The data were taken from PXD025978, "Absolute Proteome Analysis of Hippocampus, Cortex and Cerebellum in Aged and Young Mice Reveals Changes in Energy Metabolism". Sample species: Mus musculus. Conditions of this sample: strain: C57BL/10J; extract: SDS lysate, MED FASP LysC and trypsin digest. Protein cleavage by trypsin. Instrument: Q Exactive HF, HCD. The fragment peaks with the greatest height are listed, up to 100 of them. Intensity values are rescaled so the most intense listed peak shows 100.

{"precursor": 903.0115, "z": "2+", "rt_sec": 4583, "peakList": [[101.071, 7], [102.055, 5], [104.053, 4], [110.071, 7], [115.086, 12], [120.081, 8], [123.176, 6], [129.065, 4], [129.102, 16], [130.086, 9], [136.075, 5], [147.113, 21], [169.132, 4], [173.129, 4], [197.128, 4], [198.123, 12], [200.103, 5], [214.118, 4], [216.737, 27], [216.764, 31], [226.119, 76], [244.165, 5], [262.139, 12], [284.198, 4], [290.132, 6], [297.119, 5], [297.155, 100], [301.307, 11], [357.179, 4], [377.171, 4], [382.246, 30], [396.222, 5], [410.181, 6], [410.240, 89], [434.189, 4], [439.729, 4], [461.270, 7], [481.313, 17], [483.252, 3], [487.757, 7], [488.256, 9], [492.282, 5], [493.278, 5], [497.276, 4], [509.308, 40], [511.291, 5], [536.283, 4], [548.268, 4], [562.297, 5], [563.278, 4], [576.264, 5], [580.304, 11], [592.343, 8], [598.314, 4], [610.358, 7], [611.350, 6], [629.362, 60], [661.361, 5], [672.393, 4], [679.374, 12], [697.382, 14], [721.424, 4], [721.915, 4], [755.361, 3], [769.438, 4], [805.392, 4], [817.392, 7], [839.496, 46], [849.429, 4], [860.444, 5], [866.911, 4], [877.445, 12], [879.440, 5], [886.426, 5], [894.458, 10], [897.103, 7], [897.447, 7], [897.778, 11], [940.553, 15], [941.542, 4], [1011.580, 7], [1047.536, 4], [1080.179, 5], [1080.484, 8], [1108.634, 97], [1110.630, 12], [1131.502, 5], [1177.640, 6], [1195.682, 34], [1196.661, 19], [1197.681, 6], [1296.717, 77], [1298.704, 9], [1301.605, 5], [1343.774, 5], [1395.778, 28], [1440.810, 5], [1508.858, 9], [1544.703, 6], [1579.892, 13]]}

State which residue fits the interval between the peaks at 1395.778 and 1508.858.
The match is leucine or isoleucine (L/I): gap 113.080, residue mass 113.084.

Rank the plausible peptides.
PQALVTSPATPLPAGSGIK, 99%

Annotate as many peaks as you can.
- b3, 297.155
- y12, 1108.634
- b4, 410.240
- y14, 1296.717
- b2, 226.119
- y7, 629.362
- y9, 839.496
- b5, 509.308
- y13, 1195.682
- a4, 382.246
- y15, 1395.778
- y1, 147.113
- a5, 481.313
- y1-18, 129.102
- y10, 940.553
- b7, 697.382
- y17, 1579.892
- b7-18, 679.374
- a2, 198.123
- y1-17, 130.086
- y16, 1508.858
- b6-18, 592.343
- y5, 461.270
- b6, 610.358
- imm(Q), 101.071
- y11, 1011.580
- y7-18, 611.350
- b5-17, 492.282
- QA internal, 200.103
- ALV internal, 284.198
- TSPA internal, 357.179
- AG internal, 129.065

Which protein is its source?
Craniofacial development protein 1 (Cfdp1, O88271), residues 197 to 215.

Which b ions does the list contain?
b2, b3, b4, b5, b6 and b7.

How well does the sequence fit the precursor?
The mass error is -0.6 ppm, as the calculated m/z is 903.0120.

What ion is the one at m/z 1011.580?
Peak m/z 1011.580 -> y11: the last 11 residues (ATPLPAGSGIK), charge 1+.